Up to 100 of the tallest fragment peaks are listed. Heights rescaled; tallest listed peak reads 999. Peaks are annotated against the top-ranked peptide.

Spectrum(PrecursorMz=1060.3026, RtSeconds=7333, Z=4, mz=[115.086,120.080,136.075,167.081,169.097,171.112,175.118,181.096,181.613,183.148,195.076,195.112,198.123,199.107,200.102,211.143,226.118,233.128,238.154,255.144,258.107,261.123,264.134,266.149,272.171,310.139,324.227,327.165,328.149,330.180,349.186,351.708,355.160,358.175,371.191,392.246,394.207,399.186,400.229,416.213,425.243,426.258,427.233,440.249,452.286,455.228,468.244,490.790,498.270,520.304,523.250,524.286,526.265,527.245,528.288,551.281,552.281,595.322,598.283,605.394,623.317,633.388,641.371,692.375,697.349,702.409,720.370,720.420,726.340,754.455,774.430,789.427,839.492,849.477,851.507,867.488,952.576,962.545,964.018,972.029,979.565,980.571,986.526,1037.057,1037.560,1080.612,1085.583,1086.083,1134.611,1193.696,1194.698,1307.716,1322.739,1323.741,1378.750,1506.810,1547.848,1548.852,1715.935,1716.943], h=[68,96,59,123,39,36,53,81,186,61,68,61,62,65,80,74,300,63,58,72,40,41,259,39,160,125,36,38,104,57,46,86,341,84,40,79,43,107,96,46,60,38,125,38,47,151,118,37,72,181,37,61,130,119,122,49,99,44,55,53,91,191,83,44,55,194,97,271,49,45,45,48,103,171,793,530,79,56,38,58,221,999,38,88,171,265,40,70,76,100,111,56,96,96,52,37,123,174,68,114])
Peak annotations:
y1	175.12
y2	272.17
y3	400.23
y4	528.29
y5	641.37
y6	754.46
y7	851.51
y7^2	426.26
y8	979.57
y9	1080.61
y10	1193.70
y11	1322.74
y13	1547.85
y13^2	774.43
y15	1715.94
y18^2	1037.06
y19^2	1085.58
b1	392.25
b2	520.30
b3	633.39
b4	720.42
b5	867.49
b6	980.57
b9	1307.72
b10	1378.75
b11	1506.81
y2-NH3	255.14
b4-H2O	702.41
b5-H2O	849.48
a3	605.39
a5	839.49
a6	952.58
int(PA)	169.10
int(PT-CO)	171.11
int(PT-H2O)	181.10
int(LP-CO)	183.15
int(PP)	195.11
int(PQ-CO)	198.12
int(PT)	199.11
int(AQ)	200.10
int(LP)	211.14
int(PQ)	226.12
int(PY-CO)	233.13
int(QE)	258.11
int(PY)	261.12
int(PAP)	266.15
int(PTE-H2O)	310.14
int(PLL)	324.23
int(TQP)	327.17
int(PTE)	328.15
int(PQE)	355.16
int(PPY)	358.18
int(QEL)	371.19
int(PAPQ)	394.21
int(PTEA)	399.19
int(LTQP)	440.25
int(QPLL)	452.29
int(PPPY)	455.23
int(PQEL)	468.24
int(PAPQE)	523.25
int(PPYPA)	526.27
int(PTEAQ)	527.25
int(PPPPY)	552.28
int(PTEAQA)	598.28
int(PPPYPA)	623.32
int(PQELTQ)	697.35
imm. F	120.08
imm. Y	136.08
y18^2 iso1	1037.56
y19^2 iso1	1086.08
y10 iso1	1194.70
y11 iso1	1323.74
y13 iso1	1548.85
y15 iso1	1716.94
Proposed peptide: (+304.21)-SQLSFLPTEAQAQVS(+79.97)PPPPYPAPQELTQPLLQQPR, very high
Mods: a TMTpro tag on the N-terminus and phosphorylation on S15; Monoisotopic mass: 4237.1785 Da; Precursor error: +0.7 ppm; Explained intensity: 83%; Protein match: CREB-regulated transcription coactivator 3 (CRTC3, Q6UUV7); Protein's organism: Homo sapiens; Residues whose order the peaks leave open: P7-E9, A12-P16, P18-Y20, P21-A22, P23-Q24

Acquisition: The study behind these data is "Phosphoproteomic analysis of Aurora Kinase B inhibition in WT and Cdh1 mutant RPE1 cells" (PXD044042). The sample is from Homo sapiens. Sample details: strain: RPE1; material: cells; tmt mix: wild type and Cdh1 mutant, barasertib and untreated. Enzymatic digestion was performed using trypsin. Spectra were acquired by HCD fragmentation; the instrument was Orbitrap Eclipse.